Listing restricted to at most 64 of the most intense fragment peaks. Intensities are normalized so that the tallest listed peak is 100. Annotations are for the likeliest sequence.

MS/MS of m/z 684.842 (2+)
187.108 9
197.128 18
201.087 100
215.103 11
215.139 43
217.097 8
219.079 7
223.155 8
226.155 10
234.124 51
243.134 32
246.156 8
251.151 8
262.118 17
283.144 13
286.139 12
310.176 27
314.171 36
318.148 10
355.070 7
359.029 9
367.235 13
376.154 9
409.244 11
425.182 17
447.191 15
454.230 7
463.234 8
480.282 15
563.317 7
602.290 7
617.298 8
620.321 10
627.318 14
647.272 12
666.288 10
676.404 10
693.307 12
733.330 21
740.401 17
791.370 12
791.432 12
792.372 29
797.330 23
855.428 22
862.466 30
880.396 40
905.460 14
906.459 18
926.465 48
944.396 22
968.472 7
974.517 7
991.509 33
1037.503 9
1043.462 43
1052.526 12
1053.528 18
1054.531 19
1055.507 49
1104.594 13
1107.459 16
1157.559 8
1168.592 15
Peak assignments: y2+ 310.176, y3+ 409.244, y4+ 480.282, y5+ 627.318, y6+ 740.401, y7+ 855.428, y8+ 926.465, y9+ 1055.507, y10+ 1168.592, b2+ 201.087, b3+ 314.171, y5-CH4SO+ 563.317, y6-CH4SO+ 676.404, y7-CH4SO+ 791.432, y8-CH4SO+ 862.466, y9-CH4SO+ 991.509, y9-H2O+ 1037.503, y10-CH4SO+ 1104.594, int(M[+15.9949]AV) 318.148, int(DIM[+15.9949]) 376.154, int(ADIM[+15.9949]) 447.191
Peptide matches:
1) AEIEADIM[+15.9949]AVYK - 0.99
Mods: oxidation on M8 | Matched intensity: 42% | Bond coverage: 9 of 11 | Protein's organism: Chlorobaculum tepidum | Order taken from the database: A1-E2, Y11-K12

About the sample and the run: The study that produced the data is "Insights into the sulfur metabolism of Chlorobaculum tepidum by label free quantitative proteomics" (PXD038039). Sample: Chlorobaculum tepidum TLS. Sample details: material: whole cell lysate; time: 20 hours post incubation. Proteins were proteolysed with trypsin. Fragmentation by HCD.